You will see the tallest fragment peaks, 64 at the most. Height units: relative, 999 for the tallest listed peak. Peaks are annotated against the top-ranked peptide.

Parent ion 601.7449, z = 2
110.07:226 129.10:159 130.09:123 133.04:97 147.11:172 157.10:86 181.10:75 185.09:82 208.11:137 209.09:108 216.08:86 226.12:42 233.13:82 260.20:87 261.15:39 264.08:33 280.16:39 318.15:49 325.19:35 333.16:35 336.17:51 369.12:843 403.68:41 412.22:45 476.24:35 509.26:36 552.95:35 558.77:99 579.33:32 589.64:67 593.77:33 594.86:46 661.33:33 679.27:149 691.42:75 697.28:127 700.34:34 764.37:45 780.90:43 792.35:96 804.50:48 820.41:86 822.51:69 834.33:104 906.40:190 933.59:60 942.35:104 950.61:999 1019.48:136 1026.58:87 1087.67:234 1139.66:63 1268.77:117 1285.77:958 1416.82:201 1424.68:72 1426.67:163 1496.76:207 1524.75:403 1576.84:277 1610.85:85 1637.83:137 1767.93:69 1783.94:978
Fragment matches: y7 = 942.35, b5 = 697.28, b5-18 = 679.27, a2 = 233.13, C(cam) immonium = 133.04
Best candidate: M(ox)LFEC(cam)SDER (confidence 50%)

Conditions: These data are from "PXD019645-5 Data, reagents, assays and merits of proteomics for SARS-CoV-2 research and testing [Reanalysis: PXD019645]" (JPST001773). Deep-scale proteomes of cell line models used in SARS-CoV-2 research (Calu-3, Caco-2, ACE2-transfected A549, Vero E6) and proteome changes upon viral infection of Vero E6 cells, reanalysed here. The digesting enzyme was trypsin. Mass spectrometer used: Orbitrap Fusion Lumos.